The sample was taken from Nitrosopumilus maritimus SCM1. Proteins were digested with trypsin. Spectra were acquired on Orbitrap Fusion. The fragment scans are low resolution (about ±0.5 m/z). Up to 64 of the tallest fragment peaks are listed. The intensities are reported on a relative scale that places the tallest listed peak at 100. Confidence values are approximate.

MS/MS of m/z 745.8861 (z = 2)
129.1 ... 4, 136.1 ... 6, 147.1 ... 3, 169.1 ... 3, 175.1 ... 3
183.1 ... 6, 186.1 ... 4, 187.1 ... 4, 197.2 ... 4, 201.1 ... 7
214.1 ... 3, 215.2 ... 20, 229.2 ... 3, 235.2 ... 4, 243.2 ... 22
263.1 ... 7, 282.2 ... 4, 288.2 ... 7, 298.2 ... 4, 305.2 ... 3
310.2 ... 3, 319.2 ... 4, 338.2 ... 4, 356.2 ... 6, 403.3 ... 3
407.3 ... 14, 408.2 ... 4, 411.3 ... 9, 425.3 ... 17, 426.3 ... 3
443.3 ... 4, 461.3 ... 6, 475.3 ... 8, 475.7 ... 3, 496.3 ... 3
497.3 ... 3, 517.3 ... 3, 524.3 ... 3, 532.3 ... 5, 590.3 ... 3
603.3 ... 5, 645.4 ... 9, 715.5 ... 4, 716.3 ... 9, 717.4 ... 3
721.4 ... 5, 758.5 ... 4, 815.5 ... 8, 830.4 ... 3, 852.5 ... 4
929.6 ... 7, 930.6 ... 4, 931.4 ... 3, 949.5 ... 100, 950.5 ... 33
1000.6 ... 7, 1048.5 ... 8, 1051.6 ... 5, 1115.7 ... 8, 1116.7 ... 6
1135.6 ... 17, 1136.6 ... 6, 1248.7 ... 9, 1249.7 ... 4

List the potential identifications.
EIISVPMMENLSK (99%)

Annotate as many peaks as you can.
147.1: y_1 | 461.3: y_4 | 590.3: y_5 | 721.4: y_6 | 852.5: y_7 | 949.5: y_8 | 475.3: y_8++ | 1048.5: y_9 | 1135.6: y_10 | 1248.7: y_11 | 243.2: b_2 | 356.2: b_3 | 129.1: y_1-H2O | 338.2: b_3-H2O | 425.3: b_4-H2O | 524.3: b_5-H2O | 215.2: a_2 | 426.3: b_4-H2O isotope | 950.5: y_8 isotope | 1136.6: y_10 isotope | 1249.7: y_11 isotope

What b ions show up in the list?
b2 and b3.